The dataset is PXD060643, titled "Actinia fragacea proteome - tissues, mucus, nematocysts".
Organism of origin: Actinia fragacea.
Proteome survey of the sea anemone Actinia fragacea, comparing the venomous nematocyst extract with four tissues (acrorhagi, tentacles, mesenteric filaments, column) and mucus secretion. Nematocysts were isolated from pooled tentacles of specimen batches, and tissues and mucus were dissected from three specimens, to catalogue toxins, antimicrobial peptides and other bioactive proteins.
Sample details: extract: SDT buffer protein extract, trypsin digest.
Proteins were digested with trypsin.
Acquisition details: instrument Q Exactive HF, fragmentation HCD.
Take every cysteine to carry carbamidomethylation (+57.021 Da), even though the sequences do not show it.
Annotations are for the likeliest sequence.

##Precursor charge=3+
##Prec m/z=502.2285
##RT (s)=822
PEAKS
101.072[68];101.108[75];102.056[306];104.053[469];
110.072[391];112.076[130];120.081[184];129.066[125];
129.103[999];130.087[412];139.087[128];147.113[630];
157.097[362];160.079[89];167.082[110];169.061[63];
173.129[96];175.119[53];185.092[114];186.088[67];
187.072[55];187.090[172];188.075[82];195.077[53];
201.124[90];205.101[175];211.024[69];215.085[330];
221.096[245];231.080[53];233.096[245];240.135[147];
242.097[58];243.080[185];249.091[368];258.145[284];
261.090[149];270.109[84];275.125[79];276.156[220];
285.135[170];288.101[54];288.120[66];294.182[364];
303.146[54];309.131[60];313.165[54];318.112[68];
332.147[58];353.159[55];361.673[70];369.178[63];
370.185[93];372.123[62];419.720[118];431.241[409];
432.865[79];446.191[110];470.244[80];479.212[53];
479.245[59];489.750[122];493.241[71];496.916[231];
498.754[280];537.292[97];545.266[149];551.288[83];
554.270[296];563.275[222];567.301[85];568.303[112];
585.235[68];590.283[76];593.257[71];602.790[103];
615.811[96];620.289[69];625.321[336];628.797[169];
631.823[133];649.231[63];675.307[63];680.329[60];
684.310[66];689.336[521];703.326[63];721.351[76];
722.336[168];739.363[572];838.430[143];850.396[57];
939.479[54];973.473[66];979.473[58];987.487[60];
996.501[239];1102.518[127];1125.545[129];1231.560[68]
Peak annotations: 147.113 y1, 294.182 y2, 431.241 y3, 568.303 y4, 625.321 y5, 313.165 y5^2, 739.363 y6, 370.185 y6^2, 838.430 y7, 419.720 y7^2, 939.479 y8, 470.244 y8^2, 996.501 y9, 498.754 y9^2, 1125.545 y10, 563.275 y10^2, 628.797 y11^2, 249.091 b2, 129.103 y1-18, 130.087 y1-17, 722.336 y6-17, 361.673 y6-17^2, 979.473 y9-17, 489.750 y9-18^2, 554.270 y10-18^2, 620.289 y11-17^2, 185.092 b2-64, 231.080 b2-18, 649.231 b6-18, 221.096 a2, 169.061 EG-18 internal, 173.129 TV-28 internal, 187.072 EG internal, 201.124 TV internal, 205.101 TM-28 internal, 215.085 TM-18 internal, 233.096 TM internal, 240.135 GTV-18 internal, 243.080 ME-18 internal, 258.145 GTV internal, 261.090 ME internal, 270.109 EGT-18 internal, 275.125 HH internal, 285.135 HF internal, 288.120 EGT internal, 309.131 NGH internal, 318.112 MEG internal, 332.147 GHH internal, 446.191 NGHH internal, 479.212 GHHF internal, 101.108 immonium K, 102.056 immonium E, 104.053 immonium M, 110.072 immonium H, 120.081 immonium F
Proposed sequence: M(+15.99)TMEGTVNGHHFK [fairly confident]
Modifications: oxidation on M1
Elemental formula: C63H97N19O20S2
Mass error: +2.5 ppm
Intensity explained: 70%
Cleavages seen: 11 of 12
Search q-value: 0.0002
Precursor neutral mass: 1503.664 Da
Order taken from the database: M1-T2